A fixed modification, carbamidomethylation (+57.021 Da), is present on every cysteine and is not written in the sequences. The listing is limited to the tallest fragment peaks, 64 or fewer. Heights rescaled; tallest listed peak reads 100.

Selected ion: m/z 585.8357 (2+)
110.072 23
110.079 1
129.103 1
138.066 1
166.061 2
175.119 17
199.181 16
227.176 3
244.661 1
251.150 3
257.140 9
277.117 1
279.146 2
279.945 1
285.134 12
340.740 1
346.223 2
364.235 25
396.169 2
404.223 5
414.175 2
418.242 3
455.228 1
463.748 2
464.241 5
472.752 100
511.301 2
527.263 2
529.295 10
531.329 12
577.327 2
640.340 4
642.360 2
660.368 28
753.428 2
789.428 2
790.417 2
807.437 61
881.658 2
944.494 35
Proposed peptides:
1. IIHFEIKDR (high, 99%)
Calculated mass: 1169.6557 Da
Cleavages seen: 7 of 8
From protein: Netrin-G1 (NTNG1, Q9Y2I2)
Organism: Homo sapiens
Precursor neutral mass: 1169.657 Da
Residues the ladder does not order: K7-D8
Marked peaks: 472.75 (y7(2+)), 807.44 (y6), 944.49 (y7), 660.37 (y5), 364.24 (b3), 110.07 (immonium H), 175.12 (y1), 199.18 (a2), 285.13 (int(HF)), 531.33 (y4), 529.30 (y8(2+)), 257.14 (int(HF-CO)), 464.24 (y7-NH3(2+)), 404.22 (y6(2+)), 640.34 (b5), 251.15 (int(IH)), 418.24 (y3), 227.18 (b2), 463.75 (y7-H2O(2+)), 396.17 (int(HFE-H2O)), 527.26 (int(IHFE)), 790.42 (y6-NH3), 414.18 (int(HFE)), 753.43 (b6), 346.22 (b3-H2O), 511.30 (b4), 642.36 (y5-H2O), 577.33 (prec-NH3(2+)), 789.43 (y6-H2O), 277.12 (int(FE))

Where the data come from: Origin (species): Homo sapiens. The peptides result from digestion with trypsin. Fragmentation = HCD.